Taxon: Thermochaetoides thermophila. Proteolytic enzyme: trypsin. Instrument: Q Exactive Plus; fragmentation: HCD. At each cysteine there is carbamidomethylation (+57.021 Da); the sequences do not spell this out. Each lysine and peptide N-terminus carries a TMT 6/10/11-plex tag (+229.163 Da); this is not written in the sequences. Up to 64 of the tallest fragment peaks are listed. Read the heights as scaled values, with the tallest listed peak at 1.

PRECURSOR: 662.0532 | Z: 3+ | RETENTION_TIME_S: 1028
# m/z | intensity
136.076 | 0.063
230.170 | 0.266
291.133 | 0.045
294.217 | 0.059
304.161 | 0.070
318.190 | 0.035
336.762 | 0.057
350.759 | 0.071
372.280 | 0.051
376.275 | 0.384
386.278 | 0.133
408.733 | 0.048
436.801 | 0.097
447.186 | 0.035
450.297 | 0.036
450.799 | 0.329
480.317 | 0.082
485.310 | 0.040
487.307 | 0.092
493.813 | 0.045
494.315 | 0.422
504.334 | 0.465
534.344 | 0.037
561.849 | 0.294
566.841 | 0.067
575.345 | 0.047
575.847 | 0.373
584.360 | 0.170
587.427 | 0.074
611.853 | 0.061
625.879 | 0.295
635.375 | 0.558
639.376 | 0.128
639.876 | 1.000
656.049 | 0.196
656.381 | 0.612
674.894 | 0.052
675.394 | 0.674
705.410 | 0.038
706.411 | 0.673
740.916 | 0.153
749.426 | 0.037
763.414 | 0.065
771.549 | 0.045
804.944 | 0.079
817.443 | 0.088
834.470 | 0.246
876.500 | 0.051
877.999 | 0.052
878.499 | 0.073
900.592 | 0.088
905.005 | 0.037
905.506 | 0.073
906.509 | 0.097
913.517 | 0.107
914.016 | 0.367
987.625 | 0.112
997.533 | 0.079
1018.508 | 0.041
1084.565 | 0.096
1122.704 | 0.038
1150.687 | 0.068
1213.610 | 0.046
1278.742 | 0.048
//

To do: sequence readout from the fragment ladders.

The precursor is at m/z 662.0532, its charge is 3+, and its neutral mass is 1983.138 Da.

Reading from the C-terminal end, the y series starts at water plus a proton (19.018):
y1 376.275: +357.257 = K(+229.16)
y2 504.334: +128.059 = Q
y3 635.375: +131.041 = M
y4 706.411: +71.036 = A
y5 834.470: +128.059 = Q
y6 997.533: +163.063 = Y
y7 1084.565: +87.032 = S
y8 1213.610: +129.045 = E
From the final y ion to the whole peptide (MH+): 770.54 = a gap, not read here

The b series is read from the N-terminus and starts from a proton (1.007):
b1 587.427: +586.420 = K(+229.16) with the terminal +229.16
b3 771.549: +184.122 = a gap, perhaps A + L/I
b4 900.592: +129.043 = E
b5 987.625: +87.033 = S
b6 1150.687: +163.062 = Y
b7 1278.742: +128.055 = Q

Together the steps give K(184.122 Da)ESYQAMQK, with each open stretch written as its mass.

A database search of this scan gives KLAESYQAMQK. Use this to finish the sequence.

184.122: LA, 184.121 by calculation
The whole peptide comes to 1983.143 Da, against 1983.138 measured.

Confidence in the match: 99%
Peak annotations:
ion	m/z
b7++	639.876
b8++	675.394
y4	706.411
prec-NH3+++	656.381
y3	635.375
y2	504.334
b5++	494.315
y1	376.275
b6++	575.847
b4++	450.799
cleaved tag	230.170
y5	834.470
prec-H2O+++	656.049
b9++	740.916
b3++	386.278
b5	987.625
y7	1084.565
y2-NH3	487.307
y5-NH3	817.443
b4	900.592
b10++	804.944
y6	997.533
b1	587.427
b2++	350.759
b6	1150.687
b6-H2O++	566.841
imm(Y)	136.076
b1++	294.217
b7	1278.742
y8	1213.610
b3	771.549
b5-H2O++	485.310
y3++	318.190